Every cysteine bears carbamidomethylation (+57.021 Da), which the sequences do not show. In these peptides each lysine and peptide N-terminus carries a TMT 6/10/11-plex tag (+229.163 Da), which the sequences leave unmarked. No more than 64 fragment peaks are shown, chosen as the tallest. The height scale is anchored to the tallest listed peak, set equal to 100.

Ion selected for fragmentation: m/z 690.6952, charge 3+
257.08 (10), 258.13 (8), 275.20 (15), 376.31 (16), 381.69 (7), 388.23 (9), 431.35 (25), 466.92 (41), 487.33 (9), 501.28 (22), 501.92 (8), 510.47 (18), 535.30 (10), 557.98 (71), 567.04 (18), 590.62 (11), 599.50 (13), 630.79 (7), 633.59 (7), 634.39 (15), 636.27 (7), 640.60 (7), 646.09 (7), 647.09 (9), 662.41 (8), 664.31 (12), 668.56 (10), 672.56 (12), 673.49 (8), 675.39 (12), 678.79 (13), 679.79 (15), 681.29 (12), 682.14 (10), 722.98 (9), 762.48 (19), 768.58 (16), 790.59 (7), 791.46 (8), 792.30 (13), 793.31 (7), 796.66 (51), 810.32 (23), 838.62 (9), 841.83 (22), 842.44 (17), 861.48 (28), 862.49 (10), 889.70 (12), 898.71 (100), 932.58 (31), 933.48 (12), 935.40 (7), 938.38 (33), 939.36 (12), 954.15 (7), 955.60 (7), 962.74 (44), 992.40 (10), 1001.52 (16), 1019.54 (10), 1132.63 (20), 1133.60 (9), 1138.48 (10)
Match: GSLFQVASLQDCFLQQ
Estimated confidence: firm
Runners-up: none close
PTMs: only the fixed ones | Calculated monoisotopic mass: 2069.0455 Da | Precursor mass error: +8.8 ppm | Intensity explained: 65% | Bonds covered: 12 of 15 | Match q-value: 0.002 | Protein match: Thrombospondin-4 (THBS4, P35443) | Location: 192-207 | Taxon: Homo sapiens | Measured neutral mass: 2069.064 Da | Order taken from the database: G1-L3, D11-C12
Annotated peaks:
257.08 y2-H2O
275.20 y2
381.69 b5++
388.23 y3
466.92 b7++
487.33 b3
501.28 b8-H2O++
510.47 b8++
535.30 y4
557.98 b9-H2O++
567.04 b9++
630.79 b10++
634.39 b4
762.48 b5
768.58 b12++
792.30 y6-H2O
810.32 y6
841.83 b13++
861.48 b6
862.49 b6 13C
889.70 b14-H2O++
898.71 b14++
932.58 b7
933.48 b7 13C
938.38 y7
939.36 y7 13C
962.74 b15++
1001.52 b8-H2O
1019.54 b8
1132.63 b9
1133.60 b9 13C
1138.48 y9

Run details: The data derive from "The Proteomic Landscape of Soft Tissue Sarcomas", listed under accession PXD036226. The sample comes from Homo sapiens. FFPE deparaffinisation, heat lysis, FASP trypsin digestion, TMT 11-plex labelling with pooled reference (131C), high-pH reversed-phase fractionation into 10 fractions, nanoLC on C18 50 cm, Orbitrap Fusion Lumos SPS-MS3. Conditions of this sample: material: formalin-fixed paraffin-embedded tumour tissue; clinical group: soft tissue sarcoma; mixed: 10 sarcoma patient samples plus pooled reference; fraction: high-pH fraction 05. Protein cleavage by trypsin. MS/MS on Orbitrap Fusion Lumos, fragmentation by CID. Fragment masses are of low resolution, good to about 0.5 m/z.